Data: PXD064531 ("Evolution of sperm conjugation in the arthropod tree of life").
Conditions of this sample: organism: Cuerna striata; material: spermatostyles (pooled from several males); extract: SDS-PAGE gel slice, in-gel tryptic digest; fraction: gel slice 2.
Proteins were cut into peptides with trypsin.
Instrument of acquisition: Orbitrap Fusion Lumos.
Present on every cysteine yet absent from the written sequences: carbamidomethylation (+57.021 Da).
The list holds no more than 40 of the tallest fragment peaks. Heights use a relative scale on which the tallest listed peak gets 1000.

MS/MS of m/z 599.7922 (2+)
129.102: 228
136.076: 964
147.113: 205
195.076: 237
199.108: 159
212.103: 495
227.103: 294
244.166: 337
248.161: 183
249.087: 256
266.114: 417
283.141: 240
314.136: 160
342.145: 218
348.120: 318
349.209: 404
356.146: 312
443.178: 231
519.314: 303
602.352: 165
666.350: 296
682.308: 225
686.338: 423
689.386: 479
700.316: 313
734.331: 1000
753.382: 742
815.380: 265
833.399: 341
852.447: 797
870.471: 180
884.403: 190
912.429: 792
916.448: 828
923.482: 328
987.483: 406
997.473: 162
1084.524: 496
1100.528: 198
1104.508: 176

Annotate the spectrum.
129.102: y1-H2O
136.076: imm. Y
147.113: y1
195.076: b2-NH3
212.103: b2
248.161: y2
266.114: b3-NH3
283.141: b3
349.209: y3
519.314: y5
602.352: y6-CH4SO
666.350: y6
689.386: y7-CH4SO
753.382: y7
852.447: y8-CH4SO
916.448: y8
923.482: y9-CH4SO
987.483: y9

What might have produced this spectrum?
NPAYSM[Oxidation]GITTK
Match confidence: 99%
Apparently also in the isolation window: KEPEESPSPESPEEPK, charge 3, m/z 599.28; its peaks: y2 244.166, y6 686.338, b6 700.316, y7 815.380, b8 884.403, y8 912.429